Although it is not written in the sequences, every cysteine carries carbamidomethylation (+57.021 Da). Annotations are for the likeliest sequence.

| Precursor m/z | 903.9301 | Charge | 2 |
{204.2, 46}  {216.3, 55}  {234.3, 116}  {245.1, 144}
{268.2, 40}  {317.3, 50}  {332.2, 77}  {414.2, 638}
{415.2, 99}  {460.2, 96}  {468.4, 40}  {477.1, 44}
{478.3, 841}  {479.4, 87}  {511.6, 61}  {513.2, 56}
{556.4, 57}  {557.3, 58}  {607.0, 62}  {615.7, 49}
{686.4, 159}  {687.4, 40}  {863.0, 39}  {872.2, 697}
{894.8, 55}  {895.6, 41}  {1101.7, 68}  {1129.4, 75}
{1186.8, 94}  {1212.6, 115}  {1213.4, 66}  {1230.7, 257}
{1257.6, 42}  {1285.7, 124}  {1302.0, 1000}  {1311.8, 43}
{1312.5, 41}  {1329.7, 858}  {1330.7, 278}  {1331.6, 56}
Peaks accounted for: 1329.7 b_13, 478.3 y_4, 1330.7 b_13 M+1, 1230.7 b_12, 686.4 b_6, 234.3 y_2, 1212.6 b_12-H2O, 460.2 y_4-H2O or y_9-H2O++, 479.4 y_4 M+1, 1129.4 b_11, 557.3 b_5, 216.3 y_2-H2O, 1311.8 b_13-H2O, 1312.5 b_13-NH3, 687.4 b_6 M+1
Proposed peptide: RAAEEEPSTSATVPM(+15.99)SK - fairly confident
PTMs: oxidation on M15
Calculated monoisotopic mass: 1805.8465 Da
Explained intensity: 45%
Bond coverage: 6 of 16
Source protein: RING-type E3 ubiquitin-protein ligase PPIL2 (PPIL2, Q13356)
Protein positions: 491-507
Observed mass: 1805.846 Da
Order not shown by the fragments: R1-E5, P7-A11, P14-M15, S16-K17

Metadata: The study's record names Homo sapiens and Human coronavirus OC43. The study maps the subcellular location of human proteins by immuno-capture of organelles and subcellular structures from HEK293 cells carrying CRISPR-introduced endogenous tags, followed by mass spectrometry. It also profiles how protein localization changes after infection with coronavirus OC43. A centrifugation-based nuclear/organelle/cytosol fractionation complements the immunoprecipitations. Conditions of this sample: strain: HEK293; material: cells. The enzyme used for digestion was trypsin. Setup: Orbitrap Fusion Lumos, HCD. MS2 resolution: low (0.5 m/z tolerance).